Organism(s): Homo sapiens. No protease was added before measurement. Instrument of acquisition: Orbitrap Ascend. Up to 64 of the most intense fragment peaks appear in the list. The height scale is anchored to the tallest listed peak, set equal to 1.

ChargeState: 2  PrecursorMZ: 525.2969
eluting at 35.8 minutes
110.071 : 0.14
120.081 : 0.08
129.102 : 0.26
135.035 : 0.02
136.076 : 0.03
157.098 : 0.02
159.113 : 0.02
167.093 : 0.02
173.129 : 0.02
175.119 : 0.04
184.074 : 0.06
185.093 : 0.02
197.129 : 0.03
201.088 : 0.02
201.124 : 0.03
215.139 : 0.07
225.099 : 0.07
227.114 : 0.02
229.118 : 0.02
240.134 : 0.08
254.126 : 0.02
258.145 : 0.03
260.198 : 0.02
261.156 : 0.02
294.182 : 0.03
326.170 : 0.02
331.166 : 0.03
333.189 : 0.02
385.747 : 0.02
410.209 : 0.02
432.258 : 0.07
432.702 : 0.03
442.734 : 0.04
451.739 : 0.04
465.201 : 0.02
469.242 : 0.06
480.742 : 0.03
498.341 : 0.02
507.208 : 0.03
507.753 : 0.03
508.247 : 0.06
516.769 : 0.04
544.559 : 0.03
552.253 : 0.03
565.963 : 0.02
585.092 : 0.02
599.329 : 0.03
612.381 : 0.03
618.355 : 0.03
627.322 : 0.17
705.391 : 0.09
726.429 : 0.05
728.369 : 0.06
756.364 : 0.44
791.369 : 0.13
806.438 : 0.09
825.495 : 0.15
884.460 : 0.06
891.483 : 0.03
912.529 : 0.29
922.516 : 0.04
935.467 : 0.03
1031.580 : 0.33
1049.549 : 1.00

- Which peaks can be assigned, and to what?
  {"imm. H": 110.071, "y1": 175.119, "b2": 225.099, "y4": 498.341, "b5": 552.253, "y5": 612.381, "y6": 726.429, "y7": 825.495, "y8": 912.529}

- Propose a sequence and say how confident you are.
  {"HSVNNPILR": 0.99}

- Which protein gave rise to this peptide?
  MAP kinase-activated protein kinase 5 (MAPKAPK5, Q8IW41), residues 353 to 361.

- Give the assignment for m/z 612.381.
  Assignment for m/z 612.381: y5, i.e. the last 5 residues (NPILR), charge 1+.